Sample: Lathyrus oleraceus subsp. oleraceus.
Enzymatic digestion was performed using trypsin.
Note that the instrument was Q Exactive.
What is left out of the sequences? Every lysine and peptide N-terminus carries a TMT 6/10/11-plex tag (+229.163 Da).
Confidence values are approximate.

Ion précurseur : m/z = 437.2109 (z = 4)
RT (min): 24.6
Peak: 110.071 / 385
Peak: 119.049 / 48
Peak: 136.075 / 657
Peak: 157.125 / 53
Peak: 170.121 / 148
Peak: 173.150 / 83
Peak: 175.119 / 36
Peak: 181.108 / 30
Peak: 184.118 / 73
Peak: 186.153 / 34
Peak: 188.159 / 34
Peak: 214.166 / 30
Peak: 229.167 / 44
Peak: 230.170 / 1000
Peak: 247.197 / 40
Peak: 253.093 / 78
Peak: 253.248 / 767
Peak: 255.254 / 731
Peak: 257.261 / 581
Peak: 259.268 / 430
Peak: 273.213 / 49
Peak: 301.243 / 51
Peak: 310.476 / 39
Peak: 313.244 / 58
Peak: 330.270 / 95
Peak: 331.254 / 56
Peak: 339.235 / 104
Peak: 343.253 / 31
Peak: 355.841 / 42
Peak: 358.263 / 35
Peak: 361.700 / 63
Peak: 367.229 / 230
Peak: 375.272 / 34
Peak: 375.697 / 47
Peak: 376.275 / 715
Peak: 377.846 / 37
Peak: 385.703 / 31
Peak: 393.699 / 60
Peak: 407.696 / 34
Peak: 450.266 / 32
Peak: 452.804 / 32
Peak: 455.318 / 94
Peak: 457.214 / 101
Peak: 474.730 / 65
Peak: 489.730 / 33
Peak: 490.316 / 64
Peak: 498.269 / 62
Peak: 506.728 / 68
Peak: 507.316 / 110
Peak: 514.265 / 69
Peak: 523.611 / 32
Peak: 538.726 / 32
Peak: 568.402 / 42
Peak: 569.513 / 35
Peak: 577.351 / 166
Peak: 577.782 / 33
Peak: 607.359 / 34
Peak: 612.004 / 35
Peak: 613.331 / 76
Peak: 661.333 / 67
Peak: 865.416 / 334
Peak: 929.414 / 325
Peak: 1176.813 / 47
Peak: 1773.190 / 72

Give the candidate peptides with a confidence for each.
HM(ox)YHDM(ox)YMK
Certainty: 95%

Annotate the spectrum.
230.170: tag ion
376.275: y1
136.075: Imm-Y
110.071: Imm-H
865.416: b5-CH4SO
929.414: b5
367.229: b1
507.316: y2
339.235: a1
613.331: b3-CH4SO
184.118: b1++
514.265: b2
310.476: b5+++
358.263: y1-H2O
407.696: b4++
538.726: b6++
450.266: b2-CH4SO

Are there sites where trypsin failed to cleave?
Missed sites: 0.

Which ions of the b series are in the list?
b1, b2, b4, b5 and b6.